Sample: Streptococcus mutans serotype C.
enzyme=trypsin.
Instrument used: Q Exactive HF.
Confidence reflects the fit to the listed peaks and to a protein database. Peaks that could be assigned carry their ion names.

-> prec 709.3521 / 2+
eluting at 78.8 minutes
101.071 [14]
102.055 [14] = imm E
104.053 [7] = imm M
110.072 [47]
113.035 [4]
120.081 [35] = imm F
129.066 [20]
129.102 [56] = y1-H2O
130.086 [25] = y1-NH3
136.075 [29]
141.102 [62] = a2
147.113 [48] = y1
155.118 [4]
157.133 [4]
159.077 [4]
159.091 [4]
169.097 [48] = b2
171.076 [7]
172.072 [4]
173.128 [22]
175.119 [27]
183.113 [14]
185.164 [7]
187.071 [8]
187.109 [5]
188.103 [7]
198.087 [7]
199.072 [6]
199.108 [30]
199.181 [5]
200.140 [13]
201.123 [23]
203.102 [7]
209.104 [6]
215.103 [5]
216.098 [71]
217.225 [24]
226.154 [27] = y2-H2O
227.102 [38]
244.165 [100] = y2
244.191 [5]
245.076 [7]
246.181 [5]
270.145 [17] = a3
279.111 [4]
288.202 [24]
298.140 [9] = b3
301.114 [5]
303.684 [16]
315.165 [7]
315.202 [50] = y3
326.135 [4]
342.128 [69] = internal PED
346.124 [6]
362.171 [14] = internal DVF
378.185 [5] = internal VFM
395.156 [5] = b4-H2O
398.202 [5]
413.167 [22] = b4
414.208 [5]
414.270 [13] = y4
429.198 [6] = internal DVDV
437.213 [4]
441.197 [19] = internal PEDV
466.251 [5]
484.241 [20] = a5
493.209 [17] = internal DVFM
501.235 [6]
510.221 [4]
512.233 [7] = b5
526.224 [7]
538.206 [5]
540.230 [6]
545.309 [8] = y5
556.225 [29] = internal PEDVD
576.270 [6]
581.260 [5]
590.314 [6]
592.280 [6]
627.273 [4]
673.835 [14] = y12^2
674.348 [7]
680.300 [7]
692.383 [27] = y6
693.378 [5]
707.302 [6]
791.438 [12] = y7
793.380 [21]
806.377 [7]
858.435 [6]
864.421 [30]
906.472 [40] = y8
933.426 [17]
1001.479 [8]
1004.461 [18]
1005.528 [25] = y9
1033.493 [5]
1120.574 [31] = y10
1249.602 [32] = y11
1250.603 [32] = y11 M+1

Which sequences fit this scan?
APEDVDVFMVAPK
Match probability: 0.99

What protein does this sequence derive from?
Ketol-acid reductoisomerase (NADP(+)) (ilvC, Q8DW43), residues 119 to 131.